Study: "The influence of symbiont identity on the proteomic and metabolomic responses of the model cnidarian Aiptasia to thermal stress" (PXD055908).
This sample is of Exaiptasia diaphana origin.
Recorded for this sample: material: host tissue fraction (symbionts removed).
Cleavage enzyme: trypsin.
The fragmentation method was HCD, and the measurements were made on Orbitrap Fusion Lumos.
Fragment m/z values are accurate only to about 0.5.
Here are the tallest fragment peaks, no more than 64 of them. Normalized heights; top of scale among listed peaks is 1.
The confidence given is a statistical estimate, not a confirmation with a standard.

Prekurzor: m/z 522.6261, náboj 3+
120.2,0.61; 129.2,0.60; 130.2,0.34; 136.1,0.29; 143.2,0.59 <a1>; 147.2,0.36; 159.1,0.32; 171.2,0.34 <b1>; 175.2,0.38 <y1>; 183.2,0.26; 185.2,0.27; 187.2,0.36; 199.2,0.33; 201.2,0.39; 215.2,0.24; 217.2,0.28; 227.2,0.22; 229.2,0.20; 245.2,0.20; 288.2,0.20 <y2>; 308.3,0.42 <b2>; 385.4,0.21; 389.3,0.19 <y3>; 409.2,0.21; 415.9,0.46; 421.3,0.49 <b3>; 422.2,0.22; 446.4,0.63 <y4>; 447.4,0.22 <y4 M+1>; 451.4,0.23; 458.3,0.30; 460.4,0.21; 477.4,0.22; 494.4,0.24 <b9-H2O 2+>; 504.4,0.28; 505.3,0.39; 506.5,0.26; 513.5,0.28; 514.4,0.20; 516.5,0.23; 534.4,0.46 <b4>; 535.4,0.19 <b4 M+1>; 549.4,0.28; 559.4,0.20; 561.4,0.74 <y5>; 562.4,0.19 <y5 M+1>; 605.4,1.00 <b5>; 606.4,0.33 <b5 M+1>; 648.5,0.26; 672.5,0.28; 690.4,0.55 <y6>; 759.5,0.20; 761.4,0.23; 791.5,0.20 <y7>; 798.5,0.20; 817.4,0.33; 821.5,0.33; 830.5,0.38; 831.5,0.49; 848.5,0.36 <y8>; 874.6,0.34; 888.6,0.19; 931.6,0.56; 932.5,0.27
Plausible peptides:
1) (cam)-LHLLAIGTEDGTLR: good, 85%
2) LH(cam)LLAIGTEDGTLR: speculative, 5%
Positional isomers that this scan does not fully resolve.
PTMs: carbamidomethylation on the N-terminus; Molecular formula: C68H116N20O22; Bonds covered: 13 of 13; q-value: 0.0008; Measured neutral mass: 1564.856 Da